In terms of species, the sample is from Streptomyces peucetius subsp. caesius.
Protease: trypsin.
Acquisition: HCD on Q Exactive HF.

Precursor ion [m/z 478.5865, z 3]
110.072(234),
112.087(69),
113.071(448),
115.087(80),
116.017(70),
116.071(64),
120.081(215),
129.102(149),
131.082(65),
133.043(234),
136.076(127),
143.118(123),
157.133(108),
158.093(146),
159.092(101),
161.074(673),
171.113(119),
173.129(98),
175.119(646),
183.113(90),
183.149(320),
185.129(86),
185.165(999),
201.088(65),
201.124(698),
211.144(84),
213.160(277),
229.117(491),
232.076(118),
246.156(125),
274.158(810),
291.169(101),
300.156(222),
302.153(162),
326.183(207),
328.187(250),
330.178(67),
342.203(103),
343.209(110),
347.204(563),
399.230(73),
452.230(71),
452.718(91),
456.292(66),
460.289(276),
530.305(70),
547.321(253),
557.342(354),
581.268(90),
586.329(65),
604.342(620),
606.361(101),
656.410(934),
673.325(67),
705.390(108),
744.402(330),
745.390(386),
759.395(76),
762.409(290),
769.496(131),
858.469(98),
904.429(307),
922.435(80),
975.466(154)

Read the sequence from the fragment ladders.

The 3+ precursor at m/z 478.5865 corresponds to a neutral mass of 1432.738 Da.

Beginning at water plus a proton (19.018), read the y ions from the C-terminus:
y1 175.119: +156.101 = R
y2 246.156: +71.037 = A
y3 347.204: +101.048 = T
y4 460.289: +113.085 = L/I
y5 547.321: +87.032 = S
y6 604.342: +57.021 = G
y7 705.390: +101.048 = T
y8 762.409: +57.019 = G
y9 922.435: +160.026 = C(+57.02)
Subtracting the last y ion from MH+: 511.31 = a gap, left open

b ions: N-terminus first, starting mass one proton (1.007):
b2 213.160: +212.153 = possibly L/I + V (order not shown)
b3 328.187: +115.027 = D

From b 328.187, y 922.435 and the neutral mass: 184.13 = possibly A + L/I (order not shown)

What the steps support is [gap 212.153]D[gap 184.13]C[Carbamidomethyl]GTGSLTAR; they leave the rest open. Each L may be isoleucine.

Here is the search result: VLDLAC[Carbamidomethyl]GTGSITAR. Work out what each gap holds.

Gap 212.153 -> VL (212.152)
Gap 184.13 -> LA (184.121)
Total: 1432.734 Da calculated, 1432.738 Da from the precursor.

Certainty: high, 99%
Annotated peaks: 112.09 imm(R-NH3) | 133.04 imm(C(cam)) | 157.13 LA-CO internal | 158.09 y1-NH3 | 173.13 SI-CO internal | 175.12 y1 | 183.11 SI-H2O internal | 185.13 LA internal | 185.17 a2 | 201.12 SI internal | 213.16 b2 | 229.12 LD internal | 232.08 AC[Carbamidomethyl] internal | 246.16 y2 | 300.16 DLA internal | 328.19 b3 | 330.18 y3-NH3 | 342.20 LDL internal | 347.20 y3 | 452.72 y9-H2O^2+ | 460.29 y4 | 547.32 y5 | 586.33 y6-H2O | 604.34 y6 | 705.39 y7 | 744.40 y8-H2O | 745.39 y8-NH3 | 762.41 y8 | 904.43 y9-H2O | 922.44 y9 | 975.47 y10-H2O